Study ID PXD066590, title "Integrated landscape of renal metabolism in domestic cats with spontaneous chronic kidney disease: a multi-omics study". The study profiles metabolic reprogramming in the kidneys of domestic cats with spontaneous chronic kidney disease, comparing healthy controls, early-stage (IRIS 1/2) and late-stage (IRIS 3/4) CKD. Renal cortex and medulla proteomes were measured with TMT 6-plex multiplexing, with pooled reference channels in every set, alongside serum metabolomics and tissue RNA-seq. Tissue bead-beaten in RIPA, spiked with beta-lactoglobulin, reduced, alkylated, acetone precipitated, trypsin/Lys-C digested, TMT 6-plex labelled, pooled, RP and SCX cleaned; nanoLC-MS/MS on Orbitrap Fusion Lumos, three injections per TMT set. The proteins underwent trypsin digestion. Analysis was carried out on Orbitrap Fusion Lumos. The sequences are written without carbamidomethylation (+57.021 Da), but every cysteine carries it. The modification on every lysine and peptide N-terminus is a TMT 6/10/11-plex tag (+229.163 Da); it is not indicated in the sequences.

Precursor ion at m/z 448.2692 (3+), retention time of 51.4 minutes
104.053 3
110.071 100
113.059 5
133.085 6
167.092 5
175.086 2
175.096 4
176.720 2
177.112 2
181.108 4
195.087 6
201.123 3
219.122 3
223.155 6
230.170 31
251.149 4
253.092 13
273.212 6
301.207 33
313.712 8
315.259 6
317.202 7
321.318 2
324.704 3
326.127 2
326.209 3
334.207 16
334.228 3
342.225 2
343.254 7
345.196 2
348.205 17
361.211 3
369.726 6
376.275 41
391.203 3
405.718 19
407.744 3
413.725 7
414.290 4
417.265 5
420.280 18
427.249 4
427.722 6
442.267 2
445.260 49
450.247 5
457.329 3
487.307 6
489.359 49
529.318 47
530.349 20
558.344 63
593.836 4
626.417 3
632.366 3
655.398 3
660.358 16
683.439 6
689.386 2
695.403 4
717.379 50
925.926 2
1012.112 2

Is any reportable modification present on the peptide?
The answer is no.

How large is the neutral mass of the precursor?
Using (m/z − 1.00728) × 3, the mass is 1341.786 Da.

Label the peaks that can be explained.
110.07: immonium H
717.38: b_5
489.36: y_2
529.32: b_3
376.28: y_1
230.17: intact tag
660.36: b_4
313.71: y_3²⁺
343.25: b_1
315.26: a_1
427.72: b_6²⁺
195.09: int. GH
683.44: y_4
223.16: int. HL-CO
167.09: int. GH-CO
414.29: b_2
251.15: int. HL
104.05: immonium M
626.42: y_3
407.74: y_5²⁺
632.37: a_4
689.39: a_5
326.13: int. MGH
442.27: p-H2O³⁺
342.23: y_4²⁺

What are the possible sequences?
IADMGHLK, probability 0.99